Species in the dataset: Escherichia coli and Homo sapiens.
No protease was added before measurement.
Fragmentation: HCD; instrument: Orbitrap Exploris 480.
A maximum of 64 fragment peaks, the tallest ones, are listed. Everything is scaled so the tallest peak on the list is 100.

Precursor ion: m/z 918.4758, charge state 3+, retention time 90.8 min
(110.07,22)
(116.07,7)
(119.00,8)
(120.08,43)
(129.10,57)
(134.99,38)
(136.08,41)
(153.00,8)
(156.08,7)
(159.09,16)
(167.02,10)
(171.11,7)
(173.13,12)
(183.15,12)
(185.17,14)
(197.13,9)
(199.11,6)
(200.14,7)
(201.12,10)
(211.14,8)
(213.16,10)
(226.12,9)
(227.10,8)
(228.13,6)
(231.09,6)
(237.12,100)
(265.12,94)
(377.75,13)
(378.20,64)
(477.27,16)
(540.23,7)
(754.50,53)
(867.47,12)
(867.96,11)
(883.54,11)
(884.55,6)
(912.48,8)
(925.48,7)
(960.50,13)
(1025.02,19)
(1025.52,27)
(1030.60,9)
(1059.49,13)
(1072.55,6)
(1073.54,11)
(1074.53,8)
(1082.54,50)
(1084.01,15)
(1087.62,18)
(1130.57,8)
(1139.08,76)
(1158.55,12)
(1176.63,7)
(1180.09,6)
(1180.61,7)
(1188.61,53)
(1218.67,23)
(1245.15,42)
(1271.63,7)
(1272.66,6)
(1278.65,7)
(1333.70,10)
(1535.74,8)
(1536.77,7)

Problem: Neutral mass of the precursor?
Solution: Evaluating 3 × (m/z − 1.00728) gives 2752.406 Da.

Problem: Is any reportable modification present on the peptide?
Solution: None to report.

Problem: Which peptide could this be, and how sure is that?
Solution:
1. TYLVLDEADRMLDMGFEPQIRKI - 0.99

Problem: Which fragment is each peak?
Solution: y6 (754.50); y6++ (377.75); y7 (883.54); y8 (1030.60); y9 (1087.62); y10 (1218.67); y11 (1333.70); y14++ (867.47); y16++ (960.50); y17++ (1025.02); y18++ (1082.54); y19++ (1139.08); y20++ (1188.61); y21++ (1245.15); b2 (265.12); b3 (378.20); b4 (477.27); b13 (1535.74); y3-NH3++ (200.14); y18-H2O++ (1073.54); y19-NH3++ (1130.57); y20-NH3++ (1180.09); a2 (237.12); prec-H2O+++ (912.48); LV-CO internal (185.17); EP-CO internal (199.11); LV internal (213.16); PQ internal (226.12); EP internal (227.10); F immonium (120.08); Y immonium (136.08); y17++ isotope (1025.52)